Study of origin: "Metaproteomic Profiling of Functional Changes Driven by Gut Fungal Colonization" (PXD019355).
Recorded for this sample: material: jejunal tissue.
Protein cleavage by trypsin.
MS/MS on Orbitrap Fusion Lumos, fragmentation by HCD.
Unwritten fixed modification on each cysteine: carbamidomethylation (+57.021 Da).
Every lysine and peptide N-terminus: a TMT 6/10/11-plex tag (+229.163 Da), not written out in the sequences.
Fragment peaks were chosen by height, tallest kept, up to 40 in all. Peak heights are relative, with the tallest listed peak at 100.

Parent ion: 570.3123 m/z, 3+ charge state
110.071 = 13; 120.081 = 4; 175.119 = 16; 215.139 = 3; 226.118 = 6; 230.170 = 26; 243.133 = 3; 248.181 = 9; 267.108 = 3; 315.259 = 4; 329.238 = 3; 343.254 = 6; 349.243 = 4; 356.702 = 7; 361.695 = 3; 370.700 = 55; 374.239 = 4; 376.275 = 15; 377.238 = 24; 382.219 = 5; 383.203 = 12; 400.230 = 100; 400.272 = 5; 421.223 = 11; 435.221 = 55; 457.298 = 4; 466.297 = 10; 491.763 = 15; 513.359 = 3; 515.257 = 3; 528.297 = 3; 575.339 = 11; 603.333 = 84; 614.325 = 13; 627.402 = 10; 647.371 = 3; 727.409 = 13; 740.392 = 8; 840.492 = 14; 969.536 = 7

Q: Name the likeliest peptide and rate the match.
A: FPEHELIVDPQR (99%)

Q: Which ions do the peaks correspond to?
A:
110.071 H immonium
120.081 F immonium
175.119 y1
215.139 int. EL-CO
226.118 int. PQ
230.170 whole tag
243.133 int. EL
267.108 int. EH
349.243 a1
361.695 b4-H2O 2+
370.700 b4 2+
377.238 b1
382.219 y3-H2O
383.203 y3-NH3
400.230 y3
435.221 b5 2+
491.763 b6 2+
515.257 y4
575.339 a3
603.333 b3
614.325 y5
727.409 y6
740.392 b4
840.492 y7
969.536 y8

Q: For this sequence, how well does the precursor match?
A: Taking 570.3122 as the calculated m/z, the error equals +0.2 ppm.